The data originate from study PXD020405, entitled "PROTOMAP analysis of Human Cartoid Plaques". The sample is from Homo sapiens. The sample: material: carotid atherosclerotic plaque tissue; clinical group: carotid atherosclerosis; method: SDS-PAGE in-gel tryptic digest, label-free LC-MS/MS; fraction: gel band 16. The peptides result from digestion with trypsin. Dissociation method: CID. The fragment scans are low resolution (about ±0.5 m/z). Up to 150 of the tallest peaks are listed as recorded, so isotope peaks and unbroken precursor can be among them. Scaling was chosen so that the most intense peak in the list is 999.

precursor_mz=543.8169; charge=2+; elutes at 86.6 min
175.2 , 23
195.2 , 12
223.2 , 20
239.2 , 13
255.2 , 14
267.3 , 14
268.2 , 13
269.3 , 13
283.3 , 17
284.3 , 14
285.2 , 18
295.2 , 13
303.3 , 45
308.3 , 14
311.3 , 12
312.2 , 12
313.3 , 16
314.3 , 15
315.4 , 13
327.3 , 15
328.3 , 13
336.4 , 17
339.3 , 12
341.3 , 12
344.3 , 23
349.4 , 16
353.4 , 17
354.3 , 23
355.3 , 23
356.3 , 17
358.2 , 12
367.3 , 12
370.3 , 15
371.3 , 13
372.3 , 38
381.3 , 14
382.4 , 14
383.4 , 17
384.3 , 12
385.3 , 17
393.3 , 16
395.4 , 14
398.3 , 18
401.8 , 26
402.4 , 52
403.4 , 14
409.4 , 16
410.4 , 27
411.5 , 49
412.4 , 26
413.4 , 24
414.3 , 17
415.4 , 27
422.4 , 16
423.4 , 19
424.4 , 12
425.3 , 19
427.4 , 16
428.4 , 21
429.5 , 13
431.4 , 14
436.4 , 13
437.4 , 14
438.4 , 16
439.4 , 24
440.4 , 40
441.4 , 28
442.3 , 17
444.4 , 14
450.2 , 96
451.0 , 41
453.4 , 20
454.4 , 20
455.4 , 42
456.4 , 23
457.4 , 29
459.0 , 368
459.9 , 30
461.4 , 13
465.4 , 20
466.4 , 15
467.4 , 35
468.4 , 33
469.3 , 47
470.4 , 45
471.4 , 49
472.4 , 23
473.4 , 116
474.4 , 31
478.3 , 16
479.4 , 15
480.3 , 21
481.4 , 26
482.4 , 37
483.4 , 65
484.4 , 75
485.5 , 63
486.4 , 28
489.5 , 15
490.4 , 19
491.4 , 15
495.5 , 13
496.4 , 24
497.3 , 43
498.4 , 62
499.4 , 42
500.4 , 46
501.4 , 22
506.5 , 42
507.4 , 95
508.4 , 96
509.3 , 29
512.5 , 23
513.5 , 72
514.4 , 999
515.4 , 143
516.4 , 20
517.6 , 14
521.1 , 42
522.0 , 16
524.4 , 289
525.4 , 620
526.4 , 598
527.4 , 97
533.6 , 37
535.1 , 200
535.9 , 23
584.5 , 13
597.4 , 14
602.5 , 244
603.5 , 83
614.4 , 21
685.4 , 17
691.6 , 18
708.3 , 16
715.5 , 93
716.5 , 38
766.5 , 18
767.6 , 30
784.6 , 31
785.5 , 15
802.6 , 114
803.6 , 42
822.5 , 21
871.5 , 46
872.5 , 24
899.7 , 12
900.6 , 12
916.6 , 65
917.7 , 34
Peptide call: GLNSLEAVKR [0.99]
Theoretical neutral mass: 1085.6193 Da
Precursor mass error: -0.1 ppm
Matched intensity: 24%
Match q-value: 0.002
Taxon: Homo sapiens
Measured neutral mass: 1085.619 Da
Matched peaks:
m/z 175.2: y1
m/z 303.3: y2
m/z 344.3: a4
m/z 354.3: b4-H2O
m/z 355.3: b4-NH3
m/z 372.3: b4
m/z 402.4: y3
m/z 403.4: y3 M+1
m/z 455.4: y4-H2O
m/z 459.0: y8 2+
m/z 467.4: b5-H2O
m/z 473.4: y4
m/z 474.4: y4 M+1
m/z 535.1: parent-H2O 2+
m/z 602.5: y5
m/z 603.5: y5 M+1
m/z 614.4: b6
m/z 715.5: y6
m/z 716.5: y6 M+1
m/z 767.6: b8-NH3
m/z 802.6: y7
m/z 803.6: y7 M+1
m/z 916.6: y8
m/z 917.7: y8 M+1